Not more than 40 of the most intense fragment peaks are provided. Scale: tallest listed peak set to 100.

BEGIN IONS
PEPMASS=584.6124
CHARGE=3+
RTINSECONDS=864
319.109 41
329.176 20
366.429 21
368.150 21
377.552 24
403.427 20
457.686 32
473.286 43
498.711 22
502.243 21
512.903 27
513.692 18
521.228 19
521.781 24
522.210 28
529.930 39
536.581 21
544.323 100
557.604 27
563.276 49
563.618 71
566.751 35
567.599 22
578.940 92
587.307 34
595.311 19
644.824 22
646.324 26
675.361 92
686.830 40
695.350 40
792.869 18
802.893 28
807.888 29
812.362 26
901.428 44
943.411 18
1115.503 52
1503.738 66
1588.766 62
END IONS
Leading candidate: M(ox)TNTDKQNQMANAIR
Conf.: confident
Modified residues: oxidation on M1
Calculated monoisotopic mass: 1750.8091 Da
Precursor error: +3.6 ppm
Cleavages seen: 8 of 14
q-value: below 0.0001
Peak identities: 473.286 is y4, 544.323 is y5, 563.276 is precursor-CH4SO+++, 578.940 is precursor-NH3+++, 587.307 is y10++, 644.824 is y11++, 675.361 is y6, 686.830 is y12-NH3++, 695.350 is y12++, 802.893 is y14++, 1503.738 is y13

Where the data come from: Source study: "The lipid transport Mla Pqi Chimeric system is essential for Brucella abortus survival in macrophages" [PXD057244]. The sample derives from Brucella abortus. Cleaved with trypsin. Run on timsTOF Pro.